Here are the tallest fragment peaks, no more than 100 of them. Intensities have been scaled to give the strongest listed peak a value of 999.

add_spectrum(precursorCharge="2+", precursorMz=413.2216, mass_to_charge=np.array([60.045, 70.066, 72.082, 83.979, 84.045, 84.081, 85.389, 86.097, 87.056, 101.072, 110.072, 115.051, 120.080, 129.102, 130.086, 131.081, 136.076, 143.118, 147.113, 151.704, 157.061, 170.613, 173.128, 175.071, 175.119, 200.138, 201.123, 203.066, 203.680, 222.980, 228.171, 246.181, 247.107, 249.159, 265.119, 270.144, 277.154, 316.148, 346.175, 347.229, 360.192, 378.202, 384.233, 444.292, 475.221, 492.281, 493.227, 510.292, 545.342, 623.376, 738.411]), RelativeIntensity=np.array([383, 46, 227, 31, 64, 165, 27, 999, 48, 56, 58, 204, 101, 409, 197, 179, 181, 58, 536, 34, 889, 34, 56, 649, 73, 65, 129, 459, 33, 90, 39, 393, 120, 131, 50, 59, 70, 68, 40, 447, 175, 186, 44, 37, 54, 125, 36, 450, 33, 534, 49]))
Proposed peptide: SDLYTVK [confident]
Molecular formula: C37H60N8O13
Theoretical neutral mass: 824.4280 Da
Mass error: +0.8 ppm
Matched intensity: 75%
Observed mass: 824.429 Da
Stretches of unproven order: S1-D2
Matched peaks: a1 (60.045), immonium V (72.082), immonium K-NH3 (84.081), immonium L/I (86.097), y1-H2O (129.102), y1-NH3 (130.086), immonium Y (136.076), y1 (147.113), int TV-CO (173.128), a2 (175.071), int TV (201.123), b2 (203.066), y2-H2O (228.171), y2 (246.181), int YT-H2O (247.107), int LY-CO (249.159), int YT (265.119), int LY (277.154), b3 (316.148), y3 (347.229), int LYT-H2O (360.192), int LYT (378.202), y4-H2O (492.281), int DLYT (493.227), y4 (510.292), y5 (623.376)

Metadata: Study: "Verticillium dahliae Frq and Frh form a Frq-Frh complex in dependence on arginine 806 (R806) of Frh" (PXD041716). Sample: Verticillium dahliae JR2. Sample conditions: strain: JR2; material: mycelium; medium: simulated xylem medium; time: 2 days; extract: GFP pull-down eluate. The digestion used trypsin. The mass spectrometer was Q Exactive HF. These are deconvoluted peaks, so an ion of higher charge, the precursor included, can appear at its 1+ m/z.